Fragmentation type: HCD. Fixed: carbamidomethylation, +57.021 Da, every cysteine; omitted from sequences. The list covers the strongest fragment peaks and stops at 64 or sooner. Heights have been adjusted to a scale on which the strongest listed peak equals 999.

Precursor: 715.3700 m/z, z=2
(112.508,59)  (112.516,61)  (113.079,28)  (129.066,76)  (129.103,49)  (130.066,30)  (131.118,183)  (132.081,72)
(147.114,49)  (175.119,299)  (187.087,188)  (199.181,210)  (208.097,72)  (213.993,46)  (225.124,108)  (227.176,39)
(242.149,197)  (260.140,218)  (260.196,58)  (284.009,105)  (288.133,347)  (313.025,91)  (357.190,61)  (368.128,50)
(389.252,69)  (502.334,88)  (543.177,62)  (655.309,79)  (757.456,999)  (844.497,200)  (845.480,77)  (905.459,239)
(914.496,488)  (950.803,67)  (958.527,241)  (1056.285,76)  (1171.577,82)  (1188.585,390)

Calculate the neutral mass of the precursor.
1428.725 Da = 2 × (m/z − 1.00728).

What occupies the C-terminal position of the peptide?
Arginine, i.e. R.

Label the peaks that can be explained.
| m/z | ion |
|---|---|
| 175.119 | y1 |
| 389.252 | y3 |
| 502.334 | y4 |
| 757.456 | y7 |
| 844.497 | y8 |
| 958.527 | y9 |
| 1188.585 | y11 |
| 242.149 | b2 |
| 1171.577 | y11-NH3 |
| 225.124 | b2-NH3 |

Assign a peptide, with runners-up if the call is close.
LQDDNSPGTLTLR
Probability: 99%
Alternatives: n/a

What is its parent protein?
Cell division cycle-associated protein 3 (CDCA3, Q99618), residues 204 to 216.

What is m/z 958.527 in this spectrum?
Ion y9 is the peak at m/z 958.527: the last 9 residues (NSPGTLTLR), charge 1+.

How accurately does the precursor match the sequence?
Calculated m/z 715.3677 implies an error of +3.2 ppm.